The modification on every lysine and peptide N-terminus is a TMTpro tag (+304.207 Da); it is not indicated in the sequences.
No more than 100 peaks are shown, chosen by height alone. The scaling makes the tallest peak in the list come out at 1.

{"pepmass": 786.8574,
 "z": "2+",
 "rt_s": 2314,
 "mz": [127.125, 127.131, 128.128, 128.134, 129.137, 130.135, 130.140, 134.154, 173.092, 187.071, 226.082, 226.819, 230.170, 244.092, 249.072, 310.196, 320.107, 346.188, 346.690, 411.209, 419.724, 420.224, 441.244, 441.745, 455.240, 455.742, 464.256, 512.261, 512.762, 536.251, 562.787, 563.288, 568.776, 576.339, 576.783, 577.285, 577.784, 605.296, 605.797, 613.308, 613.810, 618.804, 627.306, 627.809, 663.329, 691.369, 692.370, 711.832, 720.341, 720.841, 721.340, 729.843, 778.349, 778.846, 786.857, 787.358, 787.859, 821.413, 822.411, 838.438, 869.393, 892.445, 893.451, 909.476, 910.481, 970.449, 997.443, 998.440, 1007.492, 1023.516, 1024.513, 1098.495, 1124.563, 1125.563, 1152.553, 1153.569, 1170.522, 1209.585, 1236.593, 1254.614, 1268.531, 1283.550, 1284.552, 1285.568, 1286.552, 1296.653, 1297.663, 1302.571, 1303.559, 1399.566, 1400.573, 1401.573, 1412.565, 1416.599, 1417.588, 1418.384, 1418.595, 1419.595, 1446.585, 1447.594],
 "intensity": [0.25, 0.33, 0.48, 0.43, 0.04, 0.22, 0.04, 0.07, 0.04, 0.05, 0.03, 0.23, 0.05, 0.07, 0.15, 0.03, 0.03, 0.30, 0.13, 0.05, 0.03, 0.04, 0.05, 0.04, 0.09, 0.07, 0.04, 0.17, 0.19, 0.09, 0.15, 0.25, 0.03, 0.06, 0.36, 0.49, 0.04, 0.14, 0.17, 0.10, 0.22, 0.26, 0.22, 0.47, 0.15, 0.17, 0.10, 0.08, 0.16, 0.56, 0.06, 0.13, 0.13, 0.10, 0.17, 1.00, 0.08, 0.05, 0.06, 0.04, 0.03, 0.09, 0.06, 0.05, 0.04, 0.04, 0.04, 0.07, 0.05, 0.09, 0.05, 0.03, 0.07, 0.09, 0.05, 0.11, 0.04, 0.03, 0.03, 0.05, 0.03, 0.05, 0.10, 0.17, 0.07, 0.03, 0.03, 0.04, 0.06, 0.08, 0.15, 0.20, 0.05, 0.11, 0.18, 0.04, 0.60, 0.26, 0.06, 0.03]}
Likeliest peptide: RDDFANETADD [high, 99%]
Error: -1.4 ppm
Matched intensity: 40%
Assigned peaks: {"127.125": "reporter", "127.131": "reporter", "128.128": "reporter", "128.134": "reporter", "129.137": "reporter", "130.135": "reporter", "130.140": "reporter", "134.154": "reporter", "249.072": "y2", "320.107": "y3", "455.240": "b5^2", "455.742": "b5^2 isotope", "512.261": "b6^2", "512.762": "b6^2 isotope", "576.339": "b2", "576.783": "b7^2", "577.285": "b7^2 isotope", "577.784": "b7^2 2nd isotope", "627.306": "b8^2", "691.369": "b3", "692.370": "b3 isotope", "711.832": "b10-17^2", "720.341": "b10^2", "778.349": "parent-17^2", "778.846": "parent-17^2 isotope", "786.857": "parent^2", "821.413": "b4-17", "838.438": "b4", "892.445": "b5-17", "893.451": "b5-17 isotope", "909.476": "b5", "910.481": "b5 isotope", "1023.516": "b6", "1024.513": "b6 isotope", "1124.563": "a7", "1125.563": "a7 isotope", "1152.553": "b7", "1236.593": "b8-17"}

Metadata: The proteins underwent trypsin digestion. Spectra were acquired on Orbitrap Fusion Lumos.